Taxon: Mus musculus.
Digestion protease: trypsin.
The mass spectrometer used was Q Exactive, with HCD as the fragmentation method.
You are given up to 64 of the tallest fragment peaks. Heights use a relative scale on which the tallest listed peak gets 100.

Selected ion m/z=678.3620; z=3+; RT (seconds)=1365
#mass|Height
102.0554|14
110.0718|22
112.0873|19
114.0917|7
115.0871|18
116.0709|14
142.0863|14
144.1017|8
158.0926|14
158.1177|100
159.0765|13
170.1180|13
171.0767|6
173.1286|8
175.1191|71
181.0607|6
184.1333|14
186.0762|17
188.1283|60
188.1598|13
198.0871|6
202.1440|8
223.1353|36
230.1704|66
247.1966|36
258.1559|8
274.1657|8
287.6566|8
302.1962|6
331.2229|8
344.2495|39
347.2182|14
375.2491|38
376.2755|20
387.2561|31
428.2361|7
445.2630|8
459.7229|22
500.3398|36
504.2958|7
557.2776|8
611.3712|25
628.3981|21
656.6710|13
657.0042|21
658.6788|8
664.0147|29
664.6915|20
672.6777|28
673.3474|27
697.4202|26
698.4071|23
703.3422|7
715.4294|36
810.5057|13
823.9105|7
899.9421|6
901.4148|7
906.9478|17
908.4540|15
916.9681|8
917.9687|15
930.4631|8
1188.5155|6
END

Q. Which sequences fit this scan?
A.
  [+229.1629]-R[+0.9840]LQSIGTENTEENRR (0.90)

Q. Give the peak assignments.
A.
  102.0554 imm E
  112.0873 imm R-NH3
  158.0926 y1-NH3
  175.1191 y1
  223.1353 y3 2+
  230.1704 whole tag
  287.6566 y4 2+
  331.2229 y2
  387.2561 b1
  428.2361 y3-NH3
  445.2630 y3
  459.7229 y7 2+
  500.3398 b2
  557.2776 y4-NH3
  611.3712 b3-NH3
  628.3981 b3
  672.6777 precursor-NH3 3+
  697.4202 b4-H2O
  698.4071 b4-NH3
  703.3422 y5
  715.4294 b4
  810.5057 b5-H2O
  823.9105 y14 2+
  901.4148 y7-NH3
  1188.5155 y10-NH3

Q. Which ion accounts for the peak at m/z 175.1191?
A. At m/z 175.1191: y1, corresponding to the last residue (R), charge 1+.

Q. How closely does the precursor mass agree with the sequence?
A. By calculation the m/z is 678.3573, which means an error of +6.9 ppm.